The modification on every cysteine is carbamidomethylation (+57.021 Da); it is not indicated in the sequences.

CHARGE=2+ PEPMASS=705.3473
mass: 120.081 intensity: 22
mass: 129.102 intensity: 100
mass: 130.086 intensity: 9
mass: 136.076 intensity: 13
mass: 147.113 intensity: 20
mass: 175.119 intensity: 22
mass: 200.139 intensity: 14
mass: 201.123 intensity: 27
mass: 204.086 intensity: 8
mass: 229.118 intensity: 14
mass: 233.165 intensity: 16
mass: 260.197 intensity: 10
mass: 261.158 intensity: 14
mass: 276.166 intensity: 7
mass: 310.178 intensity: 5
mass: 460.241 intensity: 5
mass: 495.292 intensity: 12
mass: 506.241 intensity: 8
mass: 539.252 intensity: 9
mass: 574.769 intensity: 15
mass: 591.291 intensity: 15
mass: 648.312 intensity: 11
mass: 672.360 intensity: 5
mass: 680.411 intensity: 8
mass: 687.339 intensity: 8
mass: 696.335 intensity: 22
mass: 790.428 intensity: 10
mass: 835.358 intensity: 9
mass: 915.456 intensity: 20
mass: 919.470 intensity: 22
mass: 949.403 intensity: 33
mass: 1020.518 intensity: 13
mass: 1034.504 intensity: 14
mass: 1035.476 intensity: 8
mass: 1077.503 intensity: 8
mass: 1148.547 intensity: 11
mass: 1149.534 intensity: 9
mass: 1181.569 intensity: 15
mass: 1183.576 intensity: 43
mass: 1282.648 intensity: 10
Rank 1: EVFDSEEGKELK
Probability: 90%
Monoisotopic mass: 1408.6722 Da
Precursor error: +5.6 ppm
Backbone bonds with an ion: 5 of 11
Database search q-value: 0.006
Measured neutral mass: 1408.680 Da
Ions assigned:
ion	m/z
y1	147.113
y2	260.197
y8	919.470
y8^2+	460.241
y9	1034.504
y10	1181.569
y10^2+	591.291
b2	229.118
y1-H2O	129.102
y1-NH3	130.086
a2	201.123
prec-H2O^2+	696.335
F immonium	120.081

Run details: Digestion protease: trypsin.